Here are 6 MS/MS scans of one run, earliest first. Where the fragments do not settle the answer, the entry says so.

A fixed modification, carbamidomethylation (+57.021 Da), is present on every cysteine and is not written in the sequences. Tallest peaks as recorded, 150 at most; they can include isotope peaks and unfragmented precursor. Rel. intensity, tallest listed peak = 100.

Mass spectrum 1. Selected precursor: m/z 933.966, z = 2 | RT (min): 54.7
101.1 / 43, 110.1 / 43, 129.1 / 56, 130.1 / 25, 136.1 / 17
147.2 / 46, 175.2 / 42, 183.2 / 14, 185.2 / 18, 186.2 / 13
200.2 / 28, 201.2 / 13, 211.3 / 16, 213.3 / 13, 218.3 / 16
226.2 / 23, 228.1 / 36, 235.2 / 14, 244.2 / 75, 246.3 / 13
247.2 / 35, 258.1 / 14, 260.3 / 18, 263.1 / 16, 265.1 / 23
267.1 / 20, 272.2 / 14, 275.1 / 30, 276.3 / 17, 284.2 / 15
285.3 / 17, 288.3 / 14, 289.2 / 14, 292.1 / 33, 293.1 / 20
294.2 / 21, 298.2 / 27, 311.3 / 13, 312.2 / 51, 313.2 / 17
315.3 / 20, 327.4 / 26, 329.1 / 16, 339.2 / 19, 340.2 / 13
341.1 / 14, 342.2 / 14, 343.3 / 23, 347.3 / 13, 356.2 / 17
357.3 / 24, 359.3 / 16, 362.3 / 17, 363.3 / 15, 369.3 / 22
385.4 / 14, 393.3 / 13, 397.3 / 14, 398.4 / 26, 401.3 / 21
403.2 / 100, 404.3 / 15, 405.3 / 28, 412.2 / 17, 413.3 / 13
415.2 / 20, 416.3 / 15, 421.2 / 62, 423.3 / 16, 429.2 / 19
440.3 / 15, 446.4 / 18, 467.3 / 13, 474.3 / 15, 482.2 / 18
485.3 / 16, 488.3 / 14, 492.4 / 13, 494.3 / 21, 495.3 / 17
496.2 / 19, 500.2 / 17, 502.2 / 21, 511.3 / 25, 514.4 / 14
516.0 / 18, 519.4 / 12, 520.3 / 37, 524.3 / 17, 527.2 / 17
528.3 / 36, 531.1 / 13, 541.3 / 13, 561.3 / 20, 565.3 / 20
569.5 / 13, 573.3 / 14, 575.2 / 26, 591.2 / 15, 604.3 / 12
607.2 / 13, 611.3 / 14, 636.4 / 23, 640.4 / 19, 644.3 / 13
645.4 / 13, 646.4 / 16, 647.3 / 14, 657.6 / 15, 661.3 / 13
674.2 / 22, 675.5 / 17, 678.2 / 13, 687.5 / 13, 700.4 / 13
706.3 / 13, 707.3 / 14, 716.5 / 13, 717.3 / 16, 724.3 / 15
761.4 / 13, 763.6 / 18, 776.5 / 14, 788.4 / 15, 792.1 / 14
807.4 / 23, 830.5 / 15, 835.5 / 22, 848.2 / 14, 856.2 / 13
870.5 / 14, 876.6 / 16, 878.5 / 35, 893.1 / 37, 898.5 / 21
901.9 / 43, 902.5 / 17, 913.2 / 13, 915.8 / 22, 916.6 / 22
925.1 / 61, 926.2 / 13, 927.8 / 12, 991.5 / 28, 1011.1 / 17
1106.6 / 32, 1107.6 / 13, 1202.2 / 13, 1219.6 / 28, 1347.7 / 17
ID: EYQVQLDIAM[Dioxidation]QSGKPK (0.90)
Modifications: dioxidation on M10; Formula: C80H131N21O28S; Share of listed intensity explained: 26%; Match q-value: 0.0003
Explained peaks: y1 +K (147.2) | y2 +P (244.2) | y6 (644.3) | y7 +M[Dioxidation] (807.4) | y8 +A (878.5) | y9 +I (991.5) | y10 +D (1106.6) | y11 +L (1219.6) | y12 +Q (1347.7) | b2 +EY (293.1) | b3 +Q (421.2) | b4 +V (520.3) | b6 +QL (761.4) | b7 +D (876.6) | y1-H2O (129.1) | y2-H2O (226.2) | y4-NH3 (412.2) | b2-H2O (275.1) | b3-H2O (403.2) | b4-H2O (502.2) | a2 (265.1) | precursor-H2O++ (925.1) | immonium Y (136.1) | b3-H2O M+1 (404.3) | y10 M+1 (1107.6)

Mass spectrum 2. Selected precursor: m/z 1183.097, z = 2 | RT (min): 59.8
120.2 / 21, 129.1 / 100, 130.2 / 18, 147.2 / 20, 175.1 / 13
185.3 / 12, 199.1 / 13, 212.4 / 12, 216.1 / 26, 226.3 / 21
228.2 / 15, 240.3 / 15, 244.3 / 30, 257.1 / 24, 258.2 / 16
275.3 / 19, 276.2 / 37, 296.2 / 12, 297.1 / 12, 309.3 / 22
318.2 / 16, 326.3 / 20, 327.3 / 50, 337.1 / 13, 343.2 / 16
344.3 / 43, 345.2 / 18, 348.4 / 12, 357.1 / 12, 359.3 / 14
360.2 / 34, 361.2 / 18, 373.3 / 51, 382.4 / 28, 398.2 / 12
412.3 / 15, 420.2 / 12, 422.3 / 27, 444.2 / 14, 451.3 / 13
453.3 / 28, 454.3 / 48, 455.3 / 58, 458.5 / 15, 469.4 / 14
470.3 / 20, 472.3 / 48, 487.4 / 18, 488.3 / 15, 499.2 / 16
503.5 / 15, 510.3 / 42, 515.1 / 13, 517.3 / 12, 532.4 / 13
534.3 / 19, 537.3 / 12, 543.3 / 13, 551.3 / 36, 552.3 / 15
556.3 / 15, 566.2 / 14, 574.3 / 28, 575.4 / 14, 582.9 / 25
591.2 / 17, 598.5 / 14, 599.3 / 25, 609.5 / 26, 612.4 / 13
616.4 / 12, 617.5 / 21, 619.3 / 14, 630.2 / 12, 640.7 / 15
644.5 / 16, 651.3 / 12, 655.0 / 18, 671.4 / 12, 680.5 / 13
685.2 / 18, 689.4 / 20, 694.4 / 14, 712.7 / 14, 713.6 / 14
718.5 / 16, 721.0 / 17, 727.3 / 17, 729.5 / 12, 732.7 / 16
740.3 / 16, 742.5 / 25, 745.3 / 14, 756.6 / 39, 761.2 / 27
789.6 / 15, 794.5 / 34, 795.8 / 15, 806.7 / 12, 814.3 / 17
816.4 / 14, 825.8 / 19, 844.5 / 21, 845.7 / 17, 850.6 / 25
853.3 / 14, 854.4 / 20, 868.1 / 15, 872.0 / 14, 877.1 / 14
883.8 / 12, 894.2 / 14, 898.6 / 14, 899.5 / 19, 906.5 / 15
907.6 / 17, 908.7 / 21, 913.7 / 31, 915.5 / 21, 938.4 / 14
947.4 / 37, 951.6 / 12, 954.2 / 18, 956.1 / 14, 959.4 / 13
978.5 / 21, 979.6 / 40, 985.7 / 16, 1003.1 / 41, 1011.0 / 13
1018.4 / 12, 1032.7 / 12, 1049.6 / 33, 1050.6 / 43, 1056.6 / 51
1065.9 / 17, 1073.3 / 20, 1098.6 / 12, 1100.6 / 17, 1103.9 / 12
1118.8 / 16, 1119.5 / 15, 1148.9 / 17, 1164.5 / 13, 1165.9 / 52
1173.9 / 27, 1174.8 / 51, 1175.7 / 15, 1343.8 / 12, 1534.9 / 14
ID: QSQQPFDKEQVAALNEEFKK via the M+1 peak (0.95)
Modifications: none; Formula: C104H162N28O35; Share of listed intensity explained: 22%; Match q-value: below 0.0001
Explained peaks: y1 +K (147.2) | y2 +K (275.3) | y3 +F (422.3) | y4 +E (551.3) | y5 +E (680.5) | y6 +N (794.5) | y7 +L (907.6) | y8 +A (978.5) | y9 +A (1049.6) | y16++ (947.4) | y19++ +SQQ (1118.8) | b2 +QS (216.1) | b3 +Q (344.3) | b4 +Q (472.3) | y1-H2O (129.1) | b2-NH3 (199.1) | b3-H2O (326.3) | b4-H2O (454.3) | b4-NH3 (455.3) | a4 (444.2) | precursor-H2O++ (1173.9) | immonium F (120.2)

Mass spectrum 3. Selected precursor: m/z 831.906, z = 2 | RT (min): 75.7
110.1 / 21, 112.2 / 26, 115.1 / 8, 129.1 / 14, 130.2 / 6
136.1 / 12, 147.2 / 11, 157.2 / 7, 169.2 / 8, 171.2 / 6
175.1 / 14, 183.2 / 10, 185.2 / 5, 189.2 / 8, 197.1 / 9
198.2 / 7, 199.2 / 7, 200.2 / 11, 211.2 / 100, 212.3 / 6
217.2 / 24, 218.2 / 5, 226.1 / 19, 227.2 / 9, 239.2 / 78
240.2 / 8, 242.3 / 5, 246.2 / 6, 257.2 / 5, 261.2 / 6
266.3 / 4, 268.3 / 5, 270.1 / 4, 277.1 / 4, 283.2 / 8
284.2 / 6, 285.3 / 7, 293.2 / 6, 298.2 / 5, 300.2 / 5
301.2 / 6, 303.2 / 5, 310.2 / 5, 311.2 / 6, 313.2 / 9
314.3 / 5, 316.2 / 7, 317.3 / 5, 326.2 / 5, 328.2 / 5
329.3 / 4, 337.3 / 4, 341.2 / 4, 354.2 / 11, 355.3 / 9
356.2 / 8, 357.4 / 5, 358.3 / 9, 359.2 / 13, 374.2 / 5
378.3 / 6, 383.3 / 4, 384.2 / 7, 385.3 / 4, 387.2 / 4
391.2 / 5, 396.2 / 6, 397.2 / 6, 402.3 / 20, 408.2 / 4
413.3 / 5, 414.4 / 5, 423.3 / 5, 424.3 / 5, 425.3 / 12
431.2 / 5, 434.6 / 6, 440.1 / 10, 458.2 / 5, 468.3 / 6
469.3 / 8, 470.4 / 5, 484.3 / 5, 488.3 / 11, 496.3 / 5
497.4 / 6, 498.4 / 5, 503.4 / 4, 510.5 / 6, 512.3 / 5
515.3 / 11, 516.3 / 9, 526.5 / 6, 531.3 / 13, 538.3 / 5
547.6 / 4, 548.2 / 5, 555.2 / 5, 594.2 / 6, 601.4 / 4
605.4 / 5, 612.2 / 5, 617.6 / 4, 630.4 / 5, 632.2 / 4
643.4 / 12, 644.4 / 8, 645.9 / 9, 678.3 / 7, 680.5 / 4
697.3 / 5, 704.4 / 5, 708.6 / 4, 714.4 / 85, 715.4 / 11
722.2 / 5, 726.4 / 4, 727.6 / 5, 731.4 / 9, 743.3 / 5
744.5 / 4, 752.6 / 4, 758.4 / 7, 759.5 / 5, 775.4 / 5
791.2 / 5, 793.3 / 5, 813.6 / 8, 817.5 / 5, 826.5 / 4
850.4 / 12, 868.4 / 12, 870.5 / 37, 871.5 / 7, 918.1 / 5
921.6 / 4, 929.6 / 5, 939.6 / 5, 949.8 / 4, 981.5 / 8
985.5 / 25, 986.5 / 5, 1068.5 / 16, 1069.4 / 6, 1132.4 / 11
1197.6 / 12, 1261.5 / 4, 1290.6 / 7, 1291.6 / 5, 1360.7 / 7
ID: [Delta:H(2)C(2)]-VLYEM[Oxidation]DGVPEELAR (0.85)
Modifications: an acetaldehyde adduct on the N-terminus and oxidation on M5; Share of listed intensity explained: 36%; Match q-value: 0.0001
Explained peaks: y1 +R (175.1) | y2 +A (246.2) | y3 +L (359.2) | y4 +E (488.3) | y6 +PE (714.4) | y7 +V (813.6) | y8 +G (870.5) | y9 +D (985.5) | y11 +EM[Oxidation] (1261.5) | b2 +[Delta:H(2)C(2)]-VL (239.2) | b3 +Y (402.3) | b4 +E (531.3) | b5 +M[Oxidation] (678.3) | b7 +DG (850.4) | b3-H2O (384.2) | b6-H2O (775.4) | a2 (211.2) | a4 (503.4) | immonium Y (136.1) | y6 M+1 (715.4) | y8 M+1 (871.5) | y9 M+1 (986.5)

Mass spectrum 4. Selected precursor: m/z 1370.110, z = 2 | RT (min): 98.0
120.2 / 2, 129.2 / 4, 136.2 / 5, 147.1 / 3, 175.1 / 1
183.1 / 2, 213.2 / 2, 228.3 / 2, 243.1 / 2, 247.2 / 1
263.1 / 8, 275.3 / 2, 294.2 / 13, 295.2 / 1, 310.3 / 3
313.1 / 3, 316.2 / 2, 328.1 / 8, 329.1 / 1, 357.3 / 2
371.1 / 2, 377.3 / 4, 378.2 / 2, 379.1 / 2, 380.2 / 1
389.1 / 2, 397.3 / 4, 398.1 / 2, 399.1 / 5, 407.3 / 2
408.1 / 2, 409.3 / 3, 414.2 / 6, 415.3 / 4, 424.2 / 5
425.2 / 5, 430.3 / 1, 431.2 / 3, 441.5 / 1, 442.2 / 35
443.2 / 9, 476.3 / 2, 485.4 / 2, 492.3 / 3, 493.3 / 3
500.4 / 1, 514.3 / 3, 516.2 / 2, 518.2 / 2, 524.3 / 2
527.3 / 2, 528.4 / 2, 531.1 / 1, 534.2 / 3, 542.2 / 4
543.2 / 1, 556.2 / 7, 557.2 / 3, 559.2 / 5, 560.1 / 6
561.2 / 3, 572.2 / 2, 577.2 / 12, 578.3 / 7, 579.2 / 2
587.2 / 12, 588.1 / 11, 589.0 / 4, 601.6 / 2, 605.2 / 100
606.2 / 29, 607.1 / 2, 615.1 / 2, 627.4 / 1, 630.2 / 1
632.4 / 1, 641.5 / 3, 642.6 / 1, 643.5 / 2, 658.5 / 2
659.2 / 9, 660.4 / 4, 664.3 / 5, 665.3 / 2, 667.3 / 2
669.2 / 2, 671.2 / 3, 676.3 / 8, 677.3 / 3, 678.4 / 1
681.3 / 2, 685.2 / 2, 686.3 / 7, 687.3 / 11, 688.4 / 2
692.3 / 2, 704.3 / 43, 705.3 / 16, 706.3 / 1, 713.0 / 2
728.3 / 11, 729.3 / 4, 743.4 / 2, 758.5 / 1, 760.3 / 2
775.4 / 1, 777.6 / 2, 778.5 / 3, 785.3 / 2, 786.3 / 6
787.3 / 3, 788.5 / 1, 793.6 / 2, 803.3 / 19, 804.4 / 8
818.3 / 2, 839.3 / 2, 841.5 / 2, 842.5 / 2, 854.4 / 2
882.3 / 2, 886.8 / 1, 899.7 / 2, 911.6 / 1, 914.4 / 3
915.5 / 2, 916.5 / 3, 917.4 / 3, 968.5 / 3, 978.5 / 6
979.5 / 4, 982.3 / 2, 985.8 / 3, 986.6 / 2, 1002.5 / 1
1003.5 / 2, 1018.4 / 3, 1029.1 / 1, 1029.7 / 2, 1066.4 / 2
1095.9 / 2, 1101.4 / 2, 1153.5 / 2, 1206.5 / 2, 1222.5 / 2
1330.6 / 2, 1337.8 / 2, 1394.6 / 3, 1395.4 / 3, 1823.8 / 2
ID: [Carbamyl]-EGDNFVVLSDILGDEDHLGDM[Oxidation]DFK (0.50)
Explained peaks: y1 +K (147.1) | y2 +F (294.2) | y3 +D (409.3) | y4 +M[Oxidation] (556.2) | y5 +D (671.2) | y6 +G (728.3) | y8 +HL (978.5) | y12 (1394.6) | y17++ (968.5) | b5 (606.2) | b8 +VVL (917.4) | y1-H2O (129.2) | b3-NH3 (328.1) | b4-NH3 (442.2) | b6-H2O (687.3) | b7-H2O (786.3) | b10-H2O (1101.4) | a4 (431.2) | b4-NH3 M+1 (443.2) | b5 M+1 (607.1) | y6 M+1 (729.3) | y8 M+1 (979.5)

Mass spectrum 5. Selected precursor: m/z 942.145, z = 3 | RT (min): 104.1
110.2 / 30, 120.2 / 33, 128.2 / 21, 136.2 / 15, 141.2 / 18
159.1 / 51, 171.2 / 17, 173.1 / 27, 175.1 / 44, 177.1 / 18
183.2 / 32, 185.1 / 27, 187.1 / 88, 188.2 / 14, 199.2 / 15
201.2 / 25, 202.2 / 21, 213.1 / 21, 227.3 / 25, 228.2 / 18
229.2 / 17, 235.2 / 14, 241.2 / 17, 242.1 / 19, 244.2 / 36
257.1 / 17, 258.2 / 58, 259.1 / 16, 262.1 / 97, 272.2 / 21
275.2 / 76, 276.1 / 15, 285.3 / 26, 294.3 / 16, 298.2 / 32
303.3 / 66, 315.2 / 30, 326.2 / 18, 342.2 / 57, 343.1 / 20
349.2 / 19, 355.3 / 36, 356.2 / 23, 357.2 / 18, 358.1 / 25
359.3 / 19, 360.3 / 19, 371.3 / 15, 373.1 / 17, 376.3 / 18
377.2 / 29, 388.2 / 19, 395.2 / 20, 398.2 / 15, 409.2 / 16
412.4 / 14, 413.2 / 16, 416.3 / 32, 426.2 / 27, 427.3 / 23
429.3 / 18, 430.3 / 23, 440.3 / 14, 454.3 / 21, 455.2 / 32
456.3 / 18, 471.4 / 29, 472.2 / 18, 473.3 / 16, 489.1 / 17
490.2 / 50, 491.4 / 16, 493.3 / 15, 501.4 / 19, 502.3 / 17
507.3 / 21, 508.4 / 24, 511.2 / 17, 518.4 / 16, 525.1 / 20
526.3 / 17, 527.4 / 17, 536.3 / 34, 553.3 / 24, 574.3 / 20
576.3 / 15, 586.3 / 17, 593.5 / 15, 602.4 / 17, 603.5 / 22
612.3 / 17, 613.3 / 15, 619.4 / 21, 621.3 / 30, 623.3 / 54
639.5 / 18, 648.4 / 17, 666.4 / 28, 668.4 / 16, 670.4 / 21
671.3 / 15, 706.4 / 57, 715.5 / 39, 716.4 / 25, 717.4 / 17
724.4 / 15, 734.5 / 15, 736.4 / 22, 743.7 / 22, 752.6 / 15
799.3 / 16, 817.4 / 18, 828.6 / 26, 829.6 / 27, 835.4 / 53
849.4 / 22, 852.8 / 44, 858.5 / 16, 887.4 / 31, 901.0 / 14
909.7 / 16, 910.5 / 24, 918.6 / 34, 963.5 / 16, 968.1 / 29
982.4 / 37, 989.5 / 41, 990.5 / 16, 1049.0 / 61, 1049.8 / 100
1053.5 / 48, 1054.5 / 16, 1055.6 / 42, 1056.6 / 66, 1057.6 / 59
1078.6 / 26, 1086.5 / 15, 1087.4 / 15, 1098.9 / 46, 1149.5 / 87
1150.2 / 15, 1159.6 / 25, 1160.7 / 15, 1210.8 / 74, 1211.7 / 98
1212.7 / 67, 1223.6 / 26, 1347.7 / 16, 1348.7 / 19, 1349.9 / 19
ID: no peptide assigned

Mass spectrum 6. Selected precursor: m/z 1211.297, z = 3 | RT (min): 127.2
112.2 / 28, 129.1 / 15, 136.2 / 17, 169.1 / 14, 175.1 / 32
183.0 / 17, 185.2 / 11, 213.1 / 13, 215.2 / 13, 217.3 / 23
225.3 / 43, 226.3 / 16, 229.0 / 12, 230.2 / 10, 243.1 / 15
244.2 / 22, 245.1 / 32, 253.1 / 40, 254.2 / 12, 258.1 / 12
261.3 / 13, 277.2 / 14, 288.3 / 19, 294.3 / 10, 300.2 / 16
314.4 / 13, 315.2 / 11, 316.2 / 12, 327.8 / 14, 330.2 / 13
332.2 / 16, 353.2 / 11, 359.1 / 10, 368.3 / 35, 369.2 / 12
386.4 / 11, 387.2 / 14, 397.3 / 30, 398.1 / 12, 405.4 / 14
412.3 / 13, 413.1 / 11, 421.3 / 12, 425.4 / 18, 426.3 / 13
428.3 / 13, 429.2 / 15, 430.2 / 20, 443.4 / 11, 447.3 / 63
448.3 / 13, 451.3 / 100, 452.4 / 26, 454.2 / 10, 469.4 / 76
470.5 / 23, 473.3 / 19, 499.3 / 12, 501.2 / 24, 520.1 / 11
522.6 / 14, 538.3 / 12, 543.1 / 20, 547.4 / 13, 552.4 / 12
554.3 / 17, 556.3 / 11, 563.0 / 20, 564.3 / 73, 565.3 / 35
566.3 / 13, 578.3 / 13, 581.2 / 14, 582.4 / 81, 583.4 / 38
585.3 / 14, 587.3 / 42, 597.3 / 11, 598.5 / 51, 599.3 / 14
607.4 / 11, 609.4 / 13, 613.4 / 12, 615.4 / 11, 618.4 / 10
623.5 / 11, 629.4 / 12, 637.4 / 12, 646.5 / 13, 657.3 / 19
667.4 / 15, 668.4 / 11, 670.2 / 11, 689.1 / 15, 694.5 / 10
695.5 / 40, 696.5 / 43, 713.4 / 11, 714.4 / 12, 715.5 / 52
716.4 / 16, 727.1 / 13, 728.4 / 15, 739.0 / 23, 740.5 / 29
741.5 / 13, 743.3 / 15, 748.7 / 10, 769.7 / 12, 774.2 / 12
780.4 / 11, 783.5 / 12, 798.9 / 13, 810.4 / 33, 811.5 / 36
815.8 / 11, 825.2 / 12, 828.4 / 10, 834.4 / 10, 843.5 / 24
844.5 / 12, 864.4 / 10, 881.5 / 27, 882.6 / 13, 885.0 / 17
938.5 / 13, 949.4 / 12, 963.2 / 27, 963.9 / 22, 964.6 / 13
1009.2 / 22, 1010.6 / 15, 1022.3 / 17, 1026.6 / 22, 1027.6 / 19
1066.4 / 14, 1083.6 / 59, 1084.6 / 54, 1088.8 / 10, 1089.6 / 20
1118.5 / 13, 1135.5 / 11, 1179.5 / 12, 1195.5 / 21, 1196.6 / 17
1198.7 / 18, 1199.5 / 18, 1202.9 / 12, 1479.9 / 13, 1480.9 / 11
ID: [Delta:H(2)C(2)]-IIDTLIDAGADALELGVPFSDPLADGPTIQNANLR (0.90)
Modifications: an acetaldehyde adduct on the N-terminus; Share of listed intensity explained: 39%; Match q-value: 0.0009
Explained peaks: y1 +R (175.1) | y2 +L (288.3) | y4 +AN (473.3) | y5 +N (587.3) | y6 +Q (715.5) | y7 +I (828.4) | y9 +PT (1026.6) | y10 +G (1083.6) | y11 +D (1198.7) | y14 +PLA (1479.9) | b2 +[Delta:H(2)C(2)]-II (253.1) | b3 +D (368.3) | b4 +T (469.4) | b5 +L (582.4) | b6 +I (695.5) | b8 +DA (881.5) | b9 +G (938.5) | b12 +ADA (1195.5) | b12++ (598.5) | b4-H2O (451.3) | b5-H2O (564.3) | a1 (112.2) | a2 (225.3) | b7 or y7-H2O (810.4) | b3 M+1 (369.2) | b4-H2O M+1 (452.4) | b4 M+1 (470.5) | b5-H2O M+1 (565.3) | b5 M+1 (583.4) | y6 M+1 (716.4) | b8 M+1 (882.6) | b12 M+1 (1196.6) | y14 M+1 (1480.9)

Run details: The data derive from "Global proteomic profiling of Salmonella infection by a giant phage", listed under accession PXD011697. The sample: organism: Salmonella enterica serovar Typhimurium; material: cells; medium: M9CA medium with glucose. The proteins had been digested by trypsin. Spectra were acquired on Orbitrap Fusion Lumos. Expect fragment mass errors of up to 0.5 m/z.